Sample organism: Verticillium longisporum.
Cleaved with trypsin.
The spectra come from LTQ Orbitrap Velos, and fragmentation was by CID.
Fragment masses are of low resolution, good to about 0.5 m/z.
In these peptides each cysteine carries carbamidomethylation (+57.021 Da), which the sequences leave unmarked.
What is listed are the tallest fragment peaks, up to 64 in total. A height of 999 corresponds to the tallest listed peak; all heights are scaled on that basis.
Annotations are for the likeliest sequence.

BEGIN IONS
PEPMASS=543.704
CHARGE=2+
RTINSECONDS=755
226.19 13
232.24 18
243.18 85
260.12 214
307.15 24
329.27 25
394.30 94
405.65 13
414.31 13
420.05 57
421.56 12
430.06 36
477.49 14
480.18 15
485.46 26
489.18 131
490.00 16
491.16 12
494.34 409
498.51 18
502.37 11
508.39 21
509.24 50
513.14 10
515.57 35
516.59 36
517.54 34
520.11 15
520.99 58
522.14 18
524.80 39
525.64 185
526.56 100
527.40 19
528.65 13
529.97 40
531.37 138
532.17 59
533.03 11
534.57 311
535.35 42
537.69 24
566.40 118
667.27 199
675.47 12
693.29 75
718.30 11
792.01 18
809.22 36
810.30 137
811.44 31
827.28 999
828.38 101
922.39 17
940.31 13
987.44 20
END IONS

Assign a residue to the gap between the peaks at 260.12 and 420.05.
The observed gap, 159.93, agrees with the residue mass of cysteine (C) with carbamidomethylation, 160.03.

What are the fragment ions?
y7: 827.28
y8++: 494.34
precursor-H2O++: 534.57
b2: 260.12
y6: 667.27
y7-NH3: 810.30
y5: 566.40
y7 13C: 828.38
y3: 394.30
b6: 693.29
b3: 420.05
y4: 509.24
y7-H2O: 809.22
y7-NH3 13C: 811.44
y2: 307.15
b8: 940.31

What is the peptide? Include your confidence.
VCCTGDSCK 0.99

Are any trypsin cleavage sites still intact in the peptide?
Zero missed sites.

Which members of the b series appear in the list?
b2, b3, b6 and b8.

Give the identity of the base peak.
m/z 827.28 corresponds to y7, i.e. the last 7 residues (CTGDSCK), charge 1+.